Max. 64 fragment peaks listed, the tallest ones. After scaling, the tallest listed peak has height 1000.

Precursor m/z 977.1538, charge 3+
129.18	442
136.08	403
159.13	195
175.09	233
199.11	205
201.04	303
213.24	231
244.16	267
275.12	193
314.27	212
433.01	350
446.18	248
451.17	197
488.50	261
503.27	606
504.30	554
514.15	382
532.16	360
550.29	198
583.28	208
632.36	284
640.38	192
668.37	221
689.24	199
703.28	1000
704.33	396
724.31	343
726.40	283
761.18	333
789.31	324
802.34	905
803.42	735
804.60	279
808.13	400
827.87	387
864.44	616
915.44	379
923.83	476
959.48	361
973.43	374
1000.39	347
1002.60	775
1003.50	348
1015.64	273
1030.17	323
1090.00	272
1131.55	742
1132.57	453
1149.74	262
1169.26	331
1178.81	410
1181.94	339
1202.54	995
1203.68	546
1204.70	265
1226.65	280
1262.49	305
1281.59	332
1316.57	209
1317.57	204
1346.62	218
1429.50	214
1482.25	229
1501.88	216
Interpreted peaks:
y1: 175.09
y4: 446.18
y5: 503.27
y6: 632.36
y7: 703.28
y8: 802.34
y9: 915.44
y10: 1002.60
y11: 1131.55
y12: 1202.54
b4: 451.17
b5: 550.29
b16^2: 864.44
b22^2: 1149.74
y2-H2O: 244.16
b2-H2O: 275.12
b5-H2O: 532.16
b15^2 or y16^2: 808.13
Y immonium: 136.08
y7 13C: 704.33
y10 13C: 1003.50
y11 13C: 1132.57
y12 13C: 1203.68
Match: EYGTVYLGKDTSGENIAESLVAEGLASR - high
Theoretical neutral mass: 2928.4353 Da | Precursor error: +1.5 ppm | Backbone bonds with an ion: 12 of 27 | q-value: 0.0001 | Order taken from the database: E1-T4, Y6-I16, L25-S27

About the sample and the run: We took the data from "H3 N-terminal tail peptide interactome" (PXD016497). The specimen is from Xenopus laevis. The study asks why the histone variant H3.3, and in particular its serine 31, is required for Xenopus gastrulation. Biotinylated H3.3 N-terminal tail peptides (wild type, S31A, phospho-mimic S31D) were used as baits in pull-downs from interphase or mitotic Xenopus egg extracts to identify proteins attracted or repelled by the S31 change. enzyme=trypsin. Instrument = Orbitrap Fusion; fragmentation = HCD. Fragment m/z values are accurate only to about 0.5.